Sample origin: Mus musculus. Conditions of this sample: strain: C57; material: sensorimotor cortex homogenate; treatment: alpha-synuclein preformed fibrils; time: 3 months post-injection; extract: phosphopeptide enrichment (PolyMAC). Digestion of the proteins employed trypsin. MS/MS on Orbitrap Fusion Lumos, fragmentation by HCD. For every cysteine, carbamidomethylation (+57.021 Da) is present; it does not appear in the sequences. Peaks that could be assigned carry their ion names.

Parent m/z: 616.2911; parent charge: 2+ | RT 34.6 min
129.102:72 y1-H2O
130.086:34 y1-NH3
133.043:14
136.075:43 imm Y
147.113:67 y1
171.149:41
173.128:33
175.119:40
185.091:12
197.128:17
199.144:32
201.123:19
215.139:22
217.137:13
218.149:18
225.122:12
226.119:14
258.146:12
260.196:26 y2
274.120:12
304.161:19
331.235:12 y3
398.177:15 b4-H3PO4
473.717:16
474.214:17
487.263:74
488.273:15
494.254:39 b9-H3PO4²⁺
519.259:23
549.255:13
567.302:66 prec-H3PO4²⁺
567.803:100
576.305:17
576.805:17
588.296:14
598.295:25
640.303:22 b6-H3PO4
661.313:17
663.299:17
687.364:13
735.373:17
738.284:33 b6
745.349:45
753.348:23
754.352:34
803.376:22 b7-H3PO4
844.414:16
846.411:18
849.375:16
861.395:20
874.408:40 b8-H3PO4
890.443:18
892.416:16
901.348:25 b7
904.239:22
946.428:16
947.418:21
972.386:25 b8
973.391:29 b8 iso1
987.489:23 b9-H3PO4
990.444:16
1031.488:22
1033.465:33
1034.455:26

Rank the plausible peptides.
RGS(ph)DELYAIK
Posterior probability: 0.99

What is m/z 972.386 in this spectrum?
m/z: 972.386 | Ion: b8 | Description: the first 8 residues (RGSDELYA), charge 1+

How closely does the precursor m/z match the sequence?
The calculated m/z is 616.2896, so the error is +2.5 ppm.

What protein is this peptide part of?
Protein kinase C gamma type (Prkcg, P63318), residues 371 to 380.

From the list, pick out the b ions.
b6, b7 and b8.